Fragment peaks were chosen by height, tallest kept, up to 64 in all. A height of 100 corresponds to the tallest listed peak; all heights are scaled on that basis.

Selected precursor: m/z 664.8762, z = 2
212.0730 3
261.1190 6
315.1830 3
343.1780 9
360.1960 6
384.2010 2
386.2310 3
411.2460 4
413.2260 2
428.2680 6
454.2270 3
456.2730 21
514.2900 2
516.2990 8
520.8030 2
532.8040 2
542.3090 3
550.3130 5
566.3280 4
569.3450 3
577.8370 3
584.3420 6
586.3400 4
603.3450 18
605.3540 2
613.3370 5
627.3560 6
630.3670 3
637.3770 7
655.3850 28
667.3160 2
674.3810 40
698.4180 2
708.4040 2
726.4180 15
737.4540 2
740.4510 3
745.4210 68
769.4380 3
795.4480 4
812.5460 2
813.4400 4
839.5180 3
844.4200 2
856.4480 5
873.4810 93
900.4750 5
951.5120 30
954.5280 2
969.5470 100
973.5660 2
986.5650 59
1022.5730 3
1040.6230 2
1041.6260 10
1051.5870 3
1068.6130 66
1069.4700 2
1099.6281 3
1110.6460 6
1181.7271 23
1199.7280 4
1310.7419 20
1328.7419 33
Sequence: ASALLQAASRVLE (very high)
Formula: C57H101N17O19
Theoretical neutral mass: 1327.7460 Da
Mass error: -6.1 ppm
Matched intensity: 68%
Backbone bonds with an ion: 9 of 12
Organism: Caenorhabditis elegans
Neutral mass: 1327.738 Da
Residues whose order the peaks leave open: A1-A3, L12-E13
Ion assignments: y5 (603.3450), y6 (674.3810), y7 (745.4210), y8 (873.4810), y9 (986.5650), y10 (1099.6281), b5 (456.2730), b6 (584.3420), b7 (655.3850), b8 (726.4180), b9 (813.4400), b10 (969.5470), b11 (1068.6130), y8-NH3 (856.4480), b6-H2O (566.3280), b7-H2O (637.3770), b8-H2O (708.4040), b9-H2O (795.4480), b11-NH3 (1051.5870), a8 (698.4180), a11 (1040.6230)

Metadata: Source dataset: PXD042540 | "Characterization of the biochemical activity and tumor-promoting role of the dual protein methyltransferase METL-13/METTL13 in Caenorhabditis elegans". Source organism: Caenorhabditis elegans. Mixed-stage worm extracts; EEF-1A enriched on strong cation exchange spin columns, gel band (~50 kDa) excised, in-gel chymotrypsin or Glu-C digestion, C18 desalting; nanoLC-MS/MS on Q Exactive or timsTOF Pro. Protein cleavage by Glu-C.